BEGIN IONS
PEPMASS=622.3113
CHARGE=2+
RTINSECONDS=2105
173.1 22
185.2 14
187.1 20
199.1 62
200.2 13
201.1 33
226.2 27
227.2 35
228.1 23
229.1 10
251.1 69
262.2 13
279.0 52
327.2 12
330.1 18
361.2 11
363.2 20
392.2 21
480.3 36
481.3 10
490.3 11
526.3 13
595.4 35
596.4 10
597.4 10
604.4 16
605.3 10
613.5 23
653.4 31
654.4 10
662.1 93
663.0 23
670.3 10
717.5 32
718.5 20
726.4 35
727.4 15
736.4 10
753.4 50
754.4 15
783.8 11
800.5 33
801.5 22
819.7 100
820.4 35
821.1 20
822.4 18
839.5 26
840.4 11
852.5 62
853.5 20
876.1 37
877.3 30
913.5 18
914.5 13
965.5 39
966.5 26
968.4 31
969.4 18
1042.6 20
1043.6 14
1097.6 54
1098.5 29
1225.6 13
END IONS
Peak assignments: 262.2 y2+, 363.2 y3+, 526.3 y4+, 753.4 y6+, 852.5 y7+, 965.5 y8+, 279.0 b2+, 392.2 b3+, 1097.6 b9+, 736.4 y6-NH3+, 251.1 a2+, 613.5 precursor-H2O++, 754.4 y6+ iso1, 853.5 y7+ iso1, 966.5 y8+ iso1, 1098.5 b9+ iso1
Proposed peptide: DYLVNLYTDK
Probability: 99%
Mods: none
Calculated mass: 1242.6132 Da
Error: -4.2 ppm
Explained intensity: 30%
Bonds covered: 7 of 9
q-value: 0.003

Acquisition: Peptides were produced with trypsin as the protease. Instrument: Orbitrap Fusion Lumos, HCD. The fragment scans are low resolution (about ±0.5 m/z).